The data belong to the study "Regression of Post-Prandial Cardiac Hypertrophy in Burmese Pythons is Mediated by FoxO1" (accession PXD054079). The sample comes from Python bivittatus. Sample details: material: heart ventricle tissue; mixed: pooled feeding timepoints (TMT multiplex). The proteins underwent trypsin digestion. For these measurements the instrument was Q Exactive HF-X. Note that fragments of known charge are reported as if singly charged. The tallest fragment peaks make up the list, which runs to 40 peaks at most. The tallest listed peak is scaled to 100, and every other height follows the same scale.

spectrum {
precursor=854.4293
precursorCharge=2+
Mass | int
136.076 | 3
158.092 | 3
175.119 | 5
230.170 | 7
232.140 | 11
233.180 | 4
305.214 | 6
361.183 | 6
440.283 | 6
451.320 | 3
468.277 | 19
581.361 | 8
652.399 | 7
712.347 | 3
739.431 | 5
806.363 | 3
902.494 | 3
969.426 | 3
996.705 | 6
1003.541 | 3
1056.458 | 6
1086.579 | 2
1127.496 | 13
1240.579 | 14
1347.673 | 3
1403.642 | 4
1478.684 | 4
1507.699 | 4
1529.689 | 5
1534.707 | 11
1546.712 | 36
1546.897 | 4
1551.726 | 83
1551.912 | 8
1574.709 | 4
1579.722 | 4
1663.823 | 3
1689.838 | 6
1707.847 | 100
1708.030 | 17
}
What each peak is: 175.12 [y1], 232.14 [y2], 361.18 [y3], 806.36 [y7], 969.43 [y8], 1056.46 [y9], 1127.50 [y10], 1240.58 [y11], 468.28 [b1], 581.36 [b2], 652.40 [b3], 739.43 [b4], 902.49 [b5], 1003.54 [b6], 1347.67 [b9], 158.09 [y1-NH3], 1086.58 [b7-H2O], 440.28 [a1], 1707.85 [precursor], 136.08 [Imm-Y], 305.21 [tag ion]
Suggested sequence: [TMTpro]-YIASYTTNEEGR
ID confidence: 0.99
Modified residues: a TMTpro tag on the N-terminus
Chemical formula: C68[13C]7H115N17[15N]2O26
Calculated monoisotopic mass: 1706.8436 Da
Precursor mass error: +0.3 ppm
Matched intensity: 51%
From protein: Alpha-2-macroglobulin-like (LOC103050261, A0A9F5JDR1)
Precursor neutral mass: 1706.844 Da
Specificity: one end was not made by the enzyme